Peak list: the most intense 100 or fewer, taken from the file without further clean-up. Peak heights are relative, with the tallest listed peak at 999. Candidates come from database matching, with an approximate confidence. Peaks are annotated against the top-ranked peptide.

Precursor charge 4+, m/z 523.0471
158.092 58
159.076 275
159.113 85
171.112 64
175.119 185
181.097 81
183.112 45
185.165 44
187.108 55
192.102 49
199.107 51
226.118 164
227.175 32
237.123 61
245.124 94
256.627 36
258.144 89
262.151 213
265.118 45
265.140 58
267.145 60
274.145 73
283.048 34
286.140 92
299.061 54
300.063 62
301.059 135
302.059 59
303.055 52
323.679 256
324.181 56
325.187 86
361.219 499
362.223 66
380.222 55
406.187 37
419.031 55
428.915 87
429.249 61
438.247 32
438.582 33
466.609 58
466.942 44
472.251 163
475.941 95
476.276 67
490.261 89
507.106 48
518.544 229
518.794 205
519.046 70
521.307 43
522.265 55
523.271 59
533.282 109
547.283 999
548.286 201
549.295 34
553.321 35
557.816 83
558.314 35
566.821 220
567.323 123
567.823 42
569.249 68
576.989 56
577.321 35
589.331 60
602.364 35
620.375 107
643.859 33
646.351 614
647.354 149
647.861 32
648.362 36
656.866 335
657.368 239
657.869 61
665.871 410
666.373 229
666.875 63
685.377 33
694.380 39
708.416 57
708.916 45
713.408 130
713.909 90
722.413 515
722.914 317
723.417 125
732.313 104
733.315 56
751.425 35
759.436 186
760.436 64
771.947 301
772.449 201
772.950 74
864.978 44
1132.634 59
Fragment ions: {"175.119": "y1 +R", "262.151": "y2 +S", "361.219": "y3 +V", "547.283": "y4 +E[Carbamidomethyl]", "274.145": "y4++", "646.351": "y5 +V", "323.679": "y5++", "759.436": "y6 +L", "380.222": "y6++", "265.118": "b2 +YT", "521.307": "b4 +KK", "620.375": "b5 +V", "1132.634": "b10", "566.821": "b10++", "665.871": "b12++ +PT", "722.413": "b13++ +L", "771.947": "b14++ +V", "864.978": "b15++ +E[Carbamidomethyl]", "576.989": "b15+++", "158.092": "y1-NH3", "245.124": "y2-NH3", "265.140": "y4-H2O++", "602.364": "b5-H2O", "557.816": "b10-H2O++", "656.866": "b12-H2O++", "713.408": "b13-H2O++", "237.123": "a2", "518.544": "precursor-H2O++++", "518.794": "precursor-NH3++++", "159.113": "int(VS-CO)", "171.112": "int(TP-CO)", "181.097": "int(TP-H2O)", "187.108": "int(VS)", "199.107": "int(TP)", "226.118": "int(PQ)", "258.144": "int(VE[Carbamidomethyl]-CO)", "286.140": "int(VE[Carbamidomethyl])", "325.187": "int(VPQ)", "324.181": "y5++ 13C", "362.223": "y3 13C", "519.046": "precursor-NH3++++ 13C", "548.286": "y4 13C", "558.314": "b10-H2O++ 13C", "567.323": "b10++ 13C", "567.823": "b10++ 13C2", "577.321": "b15+++ 13C", "647.354": "y5 13C", "648.362": "y5 13C2", "657.368": "b12-H2O++ 13C", "657.869": "b12-H2O++ 13C2", "666.373": "b12++ 13C", "666.875": "b12++ 13C2", "713.909": "b13-H2O++ 13C", "722.914": "b13++ 13C", "723.417": "b13++ 13C2", "760.436": "y6 13C", "772.449": "b14++ 13C", "772.950": "b14++ 13C2"}
Leading candidate: YTKKVPQVSTPTLVE[Carbamidomethyl]VSR - strong
Modified residues: carbamidomethylation on E15
Theoretical neutral mass: 2088.1579 Da
Bond coverage: 10 of 17
Measured neutral mass: 2088.159 Da
Residues whose order the peaks leave open: Y1-T2, P6-T10, P11-T12

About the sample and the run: Recorded for this sample: material: plasma. The peptides come from proteins digested with trypsin. These are HCD spectra.